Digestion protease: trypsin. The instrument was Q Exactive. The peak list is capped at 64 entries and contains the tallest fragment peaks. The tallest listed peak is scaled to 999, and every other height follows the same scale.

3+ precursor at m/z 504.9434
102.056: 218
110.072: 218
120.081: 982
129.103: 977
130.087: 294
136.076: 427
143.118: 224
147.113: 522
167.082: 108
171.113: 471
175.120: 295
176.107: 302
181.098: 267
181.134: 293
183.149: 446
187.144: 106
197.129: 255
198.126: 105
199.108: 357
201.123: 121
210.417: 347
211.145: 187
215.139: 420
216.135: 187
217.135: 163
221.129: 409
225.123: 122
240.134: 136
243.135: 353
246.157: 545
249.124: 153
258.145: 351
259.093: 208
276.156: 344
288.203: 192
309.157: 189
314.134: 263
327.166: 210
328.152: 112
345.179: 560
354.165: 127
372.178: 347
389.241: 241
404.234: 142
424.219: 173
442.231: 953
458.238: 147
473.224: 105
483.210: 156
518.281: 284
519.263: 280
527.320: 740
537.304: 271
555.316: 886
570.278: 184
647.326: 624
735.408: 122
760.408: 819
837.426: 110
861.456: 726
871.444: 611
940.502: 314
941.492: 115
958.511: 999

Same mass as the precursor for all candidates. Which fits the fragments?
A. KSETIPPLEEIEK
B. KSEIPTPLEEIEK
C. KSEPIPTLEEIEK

Option C: KSEPIPTLEEIEK.

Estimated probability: 99%
Annotated peaks:
102.056: immonium E
129.103: y1-H2O
130.087: y1-NH3
147.113: y1
183.149: PI-CO internal
187.144: TL-CO internal
197.129: TL-H2O internal
198.126: b2-H2O
199.108: b2-NH3
211.145: PI internal
215.139: TL internal
216.135: b2
225.123: LE-H2O internal
243.135: LE internal
258.145: y2-H2O
259.093: EE internal
276.156: y2
314.134: SEP internal
327.166: b3-H2O
328.152: b3-NH3
345.179: b3
354.165: LEE-H2O internal
372.178: LEE internal
389.241: y3
424.219: b4-H2O
442.231: b4
473.224: TLEE internal
518.281: y4
527.320: a5
537.304: b5-H2O
555.316: b5
570.278: PTLEE internal
647.326: y5
735.408: b7-H2O
760.408: y6
861.456: y7
940.502: y8-H2O
941.492: y8-NH3
958.511: y8